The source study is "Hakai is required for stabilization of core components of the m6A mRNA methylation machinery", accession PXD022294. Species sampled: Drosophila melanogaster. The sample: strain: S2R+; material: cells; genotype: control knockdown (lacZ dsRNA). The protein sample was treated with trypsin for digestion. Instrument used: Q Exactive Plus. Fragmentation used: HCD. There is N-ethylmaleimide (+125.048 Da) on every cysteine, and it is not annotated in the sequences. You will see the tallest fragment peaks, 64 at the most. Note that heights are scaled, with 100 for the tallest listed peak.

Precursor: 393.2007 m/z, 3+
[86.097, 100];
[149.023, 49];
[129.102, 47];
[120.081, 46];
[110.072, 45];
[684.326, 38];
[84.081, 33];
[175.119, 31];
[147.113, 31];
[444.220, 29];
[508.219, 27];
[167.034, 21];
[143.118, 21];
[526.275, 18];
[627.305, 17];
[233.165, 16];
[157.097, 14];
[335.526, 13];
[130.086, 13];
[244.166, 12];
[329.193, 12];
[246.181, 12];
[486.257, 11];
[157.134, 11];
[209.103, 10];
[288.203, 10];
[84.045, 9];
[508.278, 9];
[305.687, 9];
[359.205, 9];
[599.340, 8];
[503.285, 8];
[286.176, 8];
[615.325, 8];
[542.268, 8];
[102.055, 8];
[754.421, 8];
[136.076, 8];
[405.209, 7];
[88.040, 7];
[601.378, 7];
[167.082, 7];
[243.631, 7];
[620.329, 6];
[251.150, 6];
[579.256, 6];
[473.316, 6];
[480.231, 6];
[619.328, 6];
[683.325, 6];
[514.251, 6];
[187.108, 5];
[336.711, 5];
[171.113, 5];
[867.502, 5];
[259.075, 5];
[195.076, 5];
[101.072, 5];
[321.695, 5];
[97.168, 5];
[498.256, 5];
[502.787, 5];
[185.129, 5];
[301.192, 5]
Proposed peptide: LKEDLADAM[+15.9949]R 0.90
PTMs: oxidation on M9
Monoisotopic mass: 1176.5809 Da
Precursor mass error: -0.5 ppm
Bond coverage: 4 of 9
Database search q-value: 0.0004
Protein match: Breast carcinoma-amplified sequence 3 homolog (rudhira, Q8SY41)
Taxon: Drosophila melanogaster
Measured neutral mass: 1176.580 Da
Order taken from the database: L1-D4, D7-M9
Interpreted peaks: 84.045 is imm E-H2O; 84.081 is imm K-NH3; 86.097 is imm L/I; 88.040 is imm D; 102.055 is imm E; 175.119 is y1; 243.631 is b4++; 329.193 is y3-CH4SO; 444.220 is y4-CH4SO; 486.257 is b4; 508.219 is y4; 579.256 is y5; 599.340 is b5
Probable co-eluting peptide: VAHLVIHTER [z=3] - 171.113 is b2; 405.209 is y3; 542.268 is y4; 754.421 is y6; 867.502 is y7